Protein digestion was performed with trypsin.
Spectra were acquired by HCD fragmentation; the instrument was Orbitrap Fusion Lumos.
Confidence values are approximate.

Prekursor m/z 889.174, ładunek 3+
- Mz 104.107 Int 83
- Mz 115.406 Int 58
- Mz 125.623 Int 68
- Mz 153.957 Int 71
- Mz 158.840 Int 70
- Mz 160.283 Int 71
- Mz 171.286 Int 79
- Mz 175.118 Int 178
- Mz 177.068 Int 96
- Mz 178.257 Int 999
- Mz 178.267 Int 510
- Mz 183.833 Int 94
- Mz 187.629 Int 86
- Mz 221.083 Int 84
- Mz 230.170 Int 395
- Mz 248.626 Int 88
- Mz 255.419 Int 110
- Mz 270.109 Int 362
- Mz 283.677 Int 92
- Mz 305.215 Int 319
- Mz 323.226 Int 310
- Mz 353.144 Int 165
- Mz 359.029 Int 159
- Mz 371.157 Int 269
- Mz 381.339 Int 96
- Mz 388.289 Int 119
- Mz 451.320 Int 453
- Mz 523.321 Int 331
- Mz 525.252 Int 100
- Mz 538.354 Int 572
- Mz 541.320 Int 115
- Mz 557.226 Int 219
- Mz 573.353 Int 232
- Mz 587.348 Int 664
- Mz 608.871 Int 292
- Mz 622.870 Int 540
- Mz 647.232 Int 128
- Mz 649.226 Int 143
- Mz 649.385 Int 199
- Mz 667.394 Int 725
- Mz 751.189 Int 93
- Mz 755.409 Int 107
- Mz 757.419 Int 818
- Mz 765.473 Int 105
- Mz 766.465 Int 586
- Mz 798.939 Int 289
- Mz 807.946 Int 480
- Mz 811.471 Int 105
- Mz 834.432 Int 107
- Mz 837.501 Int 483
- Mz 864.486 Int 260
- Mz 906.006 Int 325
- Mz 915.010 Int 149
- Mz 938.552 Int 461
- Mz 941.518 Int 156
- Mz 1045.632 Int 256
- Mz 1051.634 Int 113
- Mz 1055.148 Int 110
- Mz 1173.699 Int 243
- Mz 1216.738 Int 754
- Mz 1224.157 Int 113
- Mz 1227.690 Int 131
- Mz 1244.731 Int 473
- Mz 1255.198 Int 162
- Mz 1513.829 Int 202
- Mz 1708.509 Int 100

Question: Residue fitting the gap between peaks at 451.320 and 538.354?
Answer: The difference is 87.034, which corresponds to serine (S), residue mass 87.032.

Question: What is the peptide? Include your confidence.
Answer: (tmtpro)-RAGLLTEQAPGDTLTAVESK(tmtpro)
Probability: 0.99

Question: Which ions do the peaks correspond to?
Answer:
| m/z | ion |
|---|---|
| 451.32 | y_1 |
| 538.35 | y_2 |
| 667.39 | y_3 |
| 766.47 | y_4 |
| 837.50 | y_5 |
| 938.55 | y_6 |
| 1051.63 | y_7 |
| 1045.63 | b_7 |
| 523.32 | b_7++ |
| 1173.70 | b_8 |
| 587.35 | b_8++ |
| 1244.73 | b_9 |
| 622.87 | b_9++ |
| 1513.83 | b_12 |
| 757.42 | b_12++ |
| 807.95 | b_13++ |
| 864.49 | b_14++ |
| 915.01 | b_15++ |
| 649.39 | y_3-H2O |
| 798.94 | b_13-H2O++ |
| 906.01 | b_15-H2O++ |
| 941.52 | b_16-H2O++ |
| 1216.74 | a_9 |
| 270.11 | internal-PGD |
| 371.16 | internal-PGDT |
| 305.22 | intact tag |

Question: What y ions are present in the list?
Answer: y1, y2, y3, y4, y5, y6 and y7.